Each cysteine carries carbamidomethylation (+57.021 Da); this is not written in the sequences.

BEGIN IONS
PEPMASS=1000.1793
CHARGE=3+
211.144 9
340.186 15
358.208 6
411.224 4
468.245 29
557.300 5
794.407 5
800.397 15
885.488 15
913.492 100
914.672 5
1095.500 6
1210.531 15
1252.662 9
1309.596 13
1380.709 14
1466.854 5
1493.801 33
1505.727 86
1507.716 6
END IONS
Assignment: RATLDWGIPLEQLPVVDWDDFVAQSK
Estimated probability: 0.90
Could also be: nothing close
Chemical formula: C138H208N34O41
Monoisotopic mass: 2997.5236 Da
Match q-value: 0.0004
Order not fixed by the main ion series: R1-D5, W6-G7, P9-E11, P14-V15, W18-D19, F21-K26
Peaks accounted for: 913.492 = b8+, 1505.727 = y13+, 1493.801 = b13+, 468.245 = int(PLEQ), 340.186 = y6++, 800.397 = b7+, 885.488 = a8+, 1210.531 = y10+, 1380.709 = b12+, 1309.596 = y11+, 211.144 = int(IP), 1252.662 = b11+, 1095.500 = y9+, 557.300 = b5+, 794.407 = y7+, 411.224 = int(PVVD)

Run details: Material from Verticillium dahliae JR2 was analysed. The study characterises the four velvet proteins of the plant-pathogenic fungus Verticillium dahliae (Vel1, Vel2, Vel3, Vos1) in development, secondary metabolism and tomato infection. For the proteomics part, GFP-tagged velvet proteins were affinity-purified from vegetative mycelium with GFP-Trap beads and compared with free GFP and wild-type controls to find interaction partners. Sample details: strain: JR2; material: mycelium; medium: potato dextrose medium; time: 72 h growth; extract: GFP-Trap affinity pull-down. Digestion enzyme: trypsin. Source instrument: Q Exactive HF. Fragment m/z values are singly charged equivalents where a charge could be assigned, and as recorded otherwise.